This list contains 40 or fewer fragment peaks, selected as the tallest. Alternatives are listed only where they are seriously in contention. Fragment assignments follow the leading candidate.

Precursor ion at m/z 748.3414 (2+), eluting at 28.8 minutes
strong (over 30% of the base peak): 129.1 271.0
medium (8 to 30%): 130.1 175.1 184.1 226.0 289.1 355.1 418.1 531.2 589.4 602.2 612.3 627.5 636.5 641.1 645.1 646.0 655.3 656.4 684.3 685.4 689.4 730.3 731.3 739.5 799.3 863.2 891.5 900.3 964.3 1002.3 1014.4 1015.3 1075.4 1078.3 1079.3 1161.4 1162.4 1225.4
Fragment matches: 175.1 y1 | 289.1 y3 | 531.2 y5 | 602.2 y6 | 863.2 y8 | 964.3 y9 | 1078.3 y10 | 1225.4 y11 | 271.0 b2 | 418.1 b3 | 129.1 a1 | 739.5 precursor-H2O(2+)
Proposed peptide: [Carbamidomethyl]-VNFNTNM[Oxidation]ANQGGR
Match probability: 70%
Neutral mass: 1494.668 Da

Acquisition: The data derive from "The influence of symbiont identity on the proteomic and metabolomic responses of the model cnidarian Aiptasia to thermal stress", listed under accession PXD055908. The material is from Exaiptasia diaphana. Host fraction separated from symbionts by centrifugation, freeze-dried; proteins from metabolite-extraction pellet by filter-aided prep (SDC, reduction, alkylation, trypsin), C18 desalting; nanoLC C18 gradient, Orbitrap Fusion Lumos DDA top-20 HCD, ion-trap MS2. The peptides come from proteins digested with trypsin. MS/MS on Orbitrap Fusion Lumos, fragmentation by HCD. Fragments were measured at unit resolution, so match them within 0.5 m/z.